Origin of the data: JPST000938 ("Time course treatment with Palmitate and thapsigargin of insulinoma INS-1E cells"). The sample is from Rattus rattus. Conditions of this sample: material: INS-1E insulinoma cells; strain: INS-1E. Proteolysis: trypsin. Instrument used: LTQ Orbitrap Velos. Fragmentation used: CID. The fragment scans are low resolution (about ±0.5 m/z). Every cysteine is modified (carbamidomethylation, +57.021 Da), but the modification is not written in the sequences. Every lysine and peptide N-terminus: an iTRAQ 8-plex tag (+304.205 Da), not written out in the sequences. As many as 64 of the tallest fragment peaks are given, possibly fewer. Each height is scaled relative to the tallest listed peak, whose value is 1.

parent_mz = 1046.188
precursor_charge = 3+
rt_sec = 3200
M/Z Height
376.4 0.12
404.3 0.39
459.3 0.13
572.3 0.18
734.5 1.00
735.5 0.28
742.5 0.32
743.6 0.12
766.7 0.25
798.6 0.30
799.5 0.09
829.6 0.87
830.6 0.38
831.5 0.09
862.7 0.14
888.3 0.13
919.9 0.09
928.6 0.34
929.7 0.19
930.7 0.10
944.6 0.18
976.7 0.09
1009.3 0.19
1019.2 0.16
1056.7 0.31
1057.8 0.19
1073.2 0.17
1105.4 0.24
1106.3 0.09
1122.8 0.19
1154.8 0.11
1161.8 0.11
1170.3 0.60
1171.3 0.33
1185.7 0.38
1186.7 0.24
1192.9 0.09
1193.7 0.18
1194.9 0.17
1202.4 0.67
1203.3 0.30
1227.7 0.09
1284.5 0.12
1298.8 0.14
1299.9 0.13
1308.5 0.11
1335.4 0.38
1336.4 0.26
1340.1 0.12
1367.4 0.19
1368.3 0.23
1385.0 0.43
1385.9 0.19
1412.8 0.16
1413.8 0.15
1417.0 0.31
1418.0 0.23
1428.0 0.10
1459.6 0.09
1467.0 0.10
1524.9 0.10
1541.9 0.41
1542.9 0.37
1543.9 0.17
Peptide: VTNDARENEM[+15.9949]DENLEQVSGIIGNLR 99%
Molecular formula: C121[13C]7H214N39[15N]O49S | Intensity explained: 58% | Bonds covered: 13 of 24 | Source protein: Synaptosomal-associated protein 25 (Snap25, P60881) | Residues: 137-161
Ions assigned:
- a1, 376.4
- b1, 404.3
- y4, 459.3
- y5, 572.3
- b4, 734.5
- b4 M+1, 735.5
- y7, 742.5
- y7 M+1, 743.6
- b11(2+), 798.6
- y8, 829.6
- y8 M+1, 830.6
- b13(2+), 919.9
- y9, 928.6
- y9 M+1, 929.7
- b6-NH3, 944.6
- b14(2+), 976.7
- y10, 1056.7
- y10 M+1, 1057.8
- b16(2+), 1105.4
- b17(2+), 1154.8
- y11, 1185.7
- y21(2+), 1202.4
- y12, 1298.8
- y12 M+1, 1299.9
- b21(2+), 1340.1
- y24(2+), 1367.4
- b22(2+), 1368.3
- y13, 1412.8
- y13 M+1, 1413.8
- y14, 1541.9
- y14 M+1, 1542.9